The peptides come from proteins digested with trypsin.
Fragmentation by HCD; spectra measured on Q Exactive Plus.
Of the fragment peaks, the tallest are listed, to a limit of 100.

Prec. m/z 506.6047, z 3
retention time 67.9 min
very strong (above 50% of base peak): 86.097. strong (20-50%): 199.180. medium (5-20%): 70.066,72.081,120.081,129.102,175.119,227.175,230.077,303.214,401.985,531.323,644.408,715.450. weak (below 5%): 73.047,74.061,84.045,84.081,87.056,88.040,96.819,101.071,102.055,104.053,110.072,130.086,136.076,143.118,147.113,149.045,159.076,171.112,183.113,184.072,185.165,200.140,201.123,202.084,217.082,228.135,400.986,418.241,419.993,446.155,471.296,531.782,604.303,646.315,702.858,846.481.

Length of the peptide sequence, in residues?
Residues: 13.

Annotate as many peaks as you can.
y1 +R: 175.119
y2 +K: 303.214
y3 +D: 418.241
y4 +I: 531.323
y5 +I: 644.408
y6 +A: 715.450
y7 +M: 846.481
y9^2 +TD: 531.782
y11^2 +ND: 646.315
y12^2 +L: 702.858
b2 +LL: 227.175
a2: 199.180
internal LN-CO: 200.140
internal ND-CO: 202.084
internal DT: 217.082
internal LN: 228.135
internal ND: 230.077
immonium T: 74.061
immonium K-NH3: 84.081
immonium L/I: 86.097
immonium N: 87.056
immonium D: 88.040
immonium M: 104.053

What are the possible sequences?
LLNDTDMAIIDKR
Conf.: 99%

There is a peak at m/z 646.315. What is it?
It is y11^2 at m/z 646.315: the last 11 residues (NDTDMAIIDKR), charge 2+.

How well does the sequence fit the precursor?
+0.2 ppm, based on a calculated m/z of 506.6046.